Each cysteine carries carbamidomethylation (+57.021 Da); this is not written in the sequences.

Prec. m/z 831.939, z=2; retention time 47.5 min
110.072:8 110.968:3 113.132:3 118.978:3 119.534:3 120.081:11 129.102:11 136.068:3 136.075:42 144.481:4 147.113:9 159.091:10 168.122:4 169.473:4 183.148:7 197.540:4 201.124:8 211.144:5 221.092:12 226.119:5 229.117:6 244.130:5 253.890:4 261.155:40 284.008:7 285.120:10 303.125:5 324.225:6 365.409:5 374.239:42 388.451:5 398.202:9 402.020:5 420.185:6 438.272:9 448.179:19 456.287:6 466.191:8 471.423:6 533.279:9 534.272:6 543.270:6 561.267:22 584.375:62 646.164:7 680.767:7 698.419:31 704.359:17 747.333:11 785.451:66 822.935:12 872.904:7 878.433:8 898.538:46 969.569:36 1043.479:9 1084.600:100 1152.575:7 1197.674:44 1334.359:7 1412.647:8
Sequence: YGSGTIDALSNPILNK
Posterior probability: 0.99
Modified residues: none; Chemical formula: C73H119N19O25; Monoisotopic mass: 1661.8625 Da; Intensity explained: 75%; Backbone bonds with an ion: 11 of 15; Organism: Homo sapiens; Order not shown by the fragments: Y1-G2, S3-T5, P12-I13
Marked peaks: 147.11 y1, 261.16 y2, 374.24 y3, 584.38 y5, 698.42 y6, 785.45 y7, 898.54 y8, 969.57 y9, 1084.60 y10, 1197.67 y11, 221.09 b2, 466.19 b5, 878.43 b9, 129.10 y1-H2O, 244.13 y2-NH3, 448.18 b5-H2O, 561.27 b6-H2O, 747.33 b8-H2O, 822.94 precursor-H2O++, 183.15 int PI-CO, 201.12 int LS, 211.14 int PI, 229.12 int ID, 324.23 int PIL, 438.27 int NPIL, 136.08 Imm-Y

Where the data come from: Taxon: Homo sapiens. MS/MS fragmentation: HCD.